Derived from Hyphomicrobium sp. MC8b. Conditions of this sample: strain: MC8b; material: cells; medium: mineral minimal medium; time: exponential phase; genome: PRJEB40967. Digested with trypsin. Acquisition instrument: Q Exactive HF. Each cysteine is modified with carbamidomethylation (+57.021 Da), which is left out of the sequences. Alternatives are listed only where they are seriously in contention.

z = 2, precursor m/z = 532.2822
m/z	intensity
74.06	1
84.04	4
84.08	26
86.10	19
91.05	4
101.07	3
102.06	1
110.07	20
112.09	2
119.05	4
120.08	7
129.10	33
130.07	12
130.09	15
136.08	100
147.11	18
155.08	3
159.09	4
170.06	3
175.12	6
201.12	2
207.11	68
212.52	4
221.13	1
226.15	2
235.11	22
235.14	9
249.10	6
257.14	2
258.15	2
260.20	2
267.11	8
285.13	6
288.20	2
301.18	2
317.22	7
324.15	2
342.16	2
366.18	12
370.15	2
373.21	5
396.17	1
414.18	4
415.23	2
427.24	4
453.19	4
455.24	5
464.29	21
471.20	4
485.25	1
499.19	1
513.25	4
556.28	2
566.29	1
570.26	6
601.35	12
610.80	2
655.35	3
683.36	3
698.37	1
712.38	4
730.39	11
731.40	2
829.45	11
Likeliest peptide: AYVEHFGIK [0.99]
Modifications: none
Precursor mass error: +0.0 ppm
From protein: Uncharacterized protein (SAMN04488557_1813, A0A1I7NEM2)
Residues: 236-244
Precursor neutral mass: 1062.550 Da
Order not shown by the fragments: A1-Y2
Fragment assignments: imm Y (136.08) | a2 (207.11) | y1-H2O (129.10) | imm K-NH3 (84.08) | b2 (235.11) | y4 (464.29) | imm H (110.07) | imm L/I (86.10) | y1 (147.11) | y1-NH3 (130.09) | internal VEH (366.18) | y5 (601.35) | y7 (829.45) | y6 (730.39) | internal EH (267.11) | y3 (317.22) | imm F (120.08) | internal HF (285.13) | internal EH-H2O (249.10) | internal HFGI (455.24) | y6-H2O (712.38) | internal VEHF (513.25) | imm E-H2O (84.04) | internal EHF (414.18) | internal EHFG (471.20) | internal HFG (342.16) | y5^2 (301.18) | y2 (260.20) | y7^2 (415.23) | internal HF-CO (257.14) | internal EHF-H2O (396.17) | imm E (102.06)